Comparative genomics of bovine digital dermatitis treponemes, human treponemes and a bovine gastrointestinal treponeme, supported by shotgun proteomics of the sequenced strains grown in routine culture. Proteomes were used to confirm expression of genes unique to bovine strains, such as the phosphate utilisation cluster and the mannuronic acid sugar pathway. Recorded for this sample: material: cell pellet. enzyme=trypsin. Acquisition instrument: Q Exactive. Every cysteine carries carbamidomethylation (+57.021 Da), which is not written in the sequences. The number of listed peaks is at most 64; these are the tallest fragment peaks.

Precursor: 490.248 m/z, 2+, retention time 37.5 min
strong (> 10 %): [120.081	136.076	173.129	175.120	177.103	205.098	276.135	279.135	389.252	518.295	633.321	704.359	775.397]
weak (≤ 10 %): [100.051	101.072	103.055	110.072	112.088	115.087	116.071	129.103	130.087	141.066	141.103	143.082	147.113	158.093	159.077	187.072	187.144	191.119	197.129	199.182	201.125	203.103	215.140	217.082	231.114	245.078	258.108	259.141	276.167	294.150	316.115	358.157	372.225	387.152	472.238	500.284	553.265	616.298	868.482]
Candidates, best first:
* GFAADELTR: 0.99
PTMs: none
Monoisotopic mass: 978.4771 Da
Matched intensity: 85%
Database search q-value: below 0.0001
Protein match: FAD:protein FMN transferase (HMPREF9195_02375, A0AA87NNT7)
Location: 165-173
Assigned peaks: y1+ +R (175.120); y2+ +T (276.167); y3+ +L (389.252); y4+ +E (518.295); y5+ +D (633.321); y6+ +A (704.359); y7+ +A (775.397); b2+ +GF (205.098); b3+ +A (276.135); y1-NH3+ (158.093); y2-NH3+ (259.141); y3-NH3+ (372.225); y4-H2O+ (500.284); y5-NH3+ (616.298); a2+ (177.103); internal AA-CO (115.087); internal AA (143.082); internal AD-CO (159.077); internal AD (187.072); internal LT-CO (187.144); internal LT-H2O (197.129); internal LT (215.140); internal DE-CO (217.082); internal DE (245.078); internal AAD (258.108); internal ADE (316.115); internal AADE (387.152); imm R-NH3 (112.088); imm F (120.081)